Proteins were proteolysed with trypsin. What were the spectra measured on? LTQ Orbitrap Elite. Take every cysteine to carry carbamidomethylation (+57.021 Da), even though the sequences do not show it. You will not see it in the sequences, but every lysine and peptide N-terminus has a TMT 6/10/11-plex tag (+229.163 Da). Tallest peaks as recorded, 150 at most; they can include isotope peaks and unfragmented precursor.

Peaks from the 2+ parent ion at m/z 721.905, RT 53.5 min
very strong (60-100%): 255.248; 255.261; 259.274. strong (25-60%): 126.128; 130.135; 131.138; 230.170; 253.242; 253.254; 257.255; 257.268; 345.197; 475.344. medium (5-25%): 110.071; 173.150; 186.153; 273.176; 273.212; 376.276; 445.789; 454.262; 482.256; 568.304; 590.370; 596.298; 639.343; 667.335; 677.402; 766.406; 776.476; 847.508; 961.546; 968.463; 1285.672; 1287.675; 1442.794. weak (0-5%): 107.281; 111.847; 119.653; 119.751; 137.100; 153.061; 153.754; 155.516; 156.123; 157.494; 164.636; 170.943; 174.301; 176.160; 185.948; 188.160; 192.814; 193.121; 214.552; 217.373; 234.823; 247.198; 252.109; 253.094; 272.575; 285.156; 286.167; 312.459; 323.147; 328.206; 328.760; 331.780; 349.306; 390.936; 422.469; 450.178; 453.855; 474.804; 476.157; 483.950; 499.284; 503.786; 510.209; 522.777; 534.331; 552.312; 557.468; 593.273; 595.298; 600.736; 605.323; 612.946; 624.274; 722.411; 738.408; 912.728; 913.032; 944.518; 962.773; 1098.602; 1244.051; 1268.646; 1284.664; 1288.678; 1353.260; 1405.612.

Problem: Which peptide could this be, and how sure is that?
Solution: DHNAVSDVK [0.99]

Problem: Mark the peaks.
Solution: 110.071 imm H, 126.128 tag reporter, 130.135 tag reporter, 131.138 tag reporter, 230.170 intact tag, 285.156 internal NAV, 323.147 internal HNA, 345.197 b1, 376.276 y1, 454.262 a2, 475.344 y2, 482.256 b2, 568.304 a3, 590.370 y3, 596.298 b3, 639.343 a4, 667.335 b4, 677.402 y4, 738.408 a5, 766.406 b5, 776.476 y5, 847.508 y6, 944.518 y7-NH3, 961.546 y7, 968.463 b7, 1098.602 y8, 1442.794 precursor

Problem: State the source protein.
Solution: Cathepsin F (MGAL_10B019007, A0A8B6GN74), residues 425 to 433.

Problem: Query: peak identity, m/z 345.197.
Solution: Ion b1 is the peak at m/z 345.197: the first residue (D), charge 1+.